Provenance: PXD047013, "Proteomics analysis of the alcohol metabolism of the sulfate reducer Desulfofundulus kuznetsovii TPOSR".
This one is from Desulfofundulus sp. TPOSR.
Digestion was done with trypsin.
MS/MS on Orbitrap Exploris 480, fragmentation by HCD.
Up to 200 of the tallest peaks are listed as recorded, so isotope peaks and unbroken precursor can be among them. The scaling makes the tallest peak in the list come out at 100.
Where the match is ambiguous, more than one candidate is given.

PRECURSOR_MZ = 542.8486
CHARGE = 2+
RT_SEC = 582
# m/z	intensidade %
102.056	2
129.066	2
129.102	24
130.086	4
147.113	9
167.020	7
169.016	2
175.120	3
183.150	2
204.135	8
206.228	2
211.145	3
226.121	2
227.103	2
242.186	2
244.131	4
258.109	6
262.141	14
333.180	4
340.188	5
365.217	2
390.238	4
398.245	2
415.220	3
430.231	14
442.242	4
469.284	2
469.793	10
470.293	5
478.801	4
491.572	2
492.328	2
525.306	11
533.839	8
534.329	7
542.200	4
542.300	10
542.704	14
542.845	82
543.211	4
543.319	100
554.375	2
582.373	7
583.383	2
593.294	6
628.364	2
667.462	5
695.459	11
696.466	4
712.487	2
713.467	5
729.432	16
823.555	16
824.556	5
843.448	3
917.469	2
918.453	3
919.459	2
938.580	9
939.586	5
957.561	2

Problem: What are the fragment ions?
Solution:
| m/z | ion |
|---|---|
| 129.10 | y1-18 |
| 130.09 | y1-17 |
| 147.11 | y1 |
| 244.13 | y2-18 |
| 262.14 | y2 |
| 390.24 | y3 |
| 469.28 | b4 |
| 469.79 | b8^2+ |
| 470.29 | b8^2+ M+1 |
| 533.84 | precursor-18^2+ |
| 534.33 | precursor-17^2+ |
| 542.85 | precursor^2+ |
| 554.38 | a5 |
| 582.37 | b5 |
| 667.46 | a6 |
| 695.46 | b6 |
| 696.47 | b6 M+1 |
| 823.56 | b7 |
| 824.56 | b7 M+1 |
| 938.58 | b8 |
| 939.59 | b8 M+1 |

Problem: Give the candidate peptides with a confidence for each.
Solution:
1. LRQALIKDK	high, 99%